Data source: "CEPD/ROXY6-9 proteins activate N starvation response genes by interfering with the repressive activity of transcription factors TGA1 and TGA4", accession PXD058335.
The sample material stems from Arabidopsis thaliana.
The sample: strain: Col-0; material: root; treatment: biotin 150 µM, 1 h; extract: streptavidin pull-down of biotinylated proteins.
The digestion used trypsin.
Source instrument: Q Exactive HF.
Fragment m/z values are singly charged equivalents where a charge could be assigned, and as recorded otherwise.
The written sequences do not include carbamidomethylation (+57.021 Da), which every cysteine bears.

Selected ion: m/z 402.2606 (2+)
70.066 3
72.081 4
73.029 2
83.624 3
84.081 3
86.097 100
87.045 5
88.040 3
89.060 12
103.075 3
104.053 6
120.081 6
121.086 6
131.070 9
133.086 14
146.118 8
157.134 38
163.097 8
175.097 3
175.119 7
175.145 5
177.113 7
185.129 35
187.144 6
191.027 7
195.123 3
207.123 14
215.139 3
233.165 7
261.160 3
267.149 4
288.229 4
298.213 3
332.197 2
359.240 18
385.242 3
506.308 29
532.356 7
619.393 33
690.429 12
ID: LALFALR, confident, 98%
Chemical formula: C39H66N10O8 | Theoretical neutral mass: 802.5065 Da | Mass error: +0.2 ppm | Matched intensity: 66% | Neutral mass: 802.507 Da
Marked peaks: {"imm(L/I)": 86.097, "imm(F)": 120.081, "a2": 157.134, "y1": 175.119, "b2": 185.129, "int(LF-CO)": 233.165, "int(LF)": 261.160, "b3": 298.213, "int(ALF)": 332.197, "y3": 359.240, "y4": 506.308, "y5": 619.393, "y6": 690.429}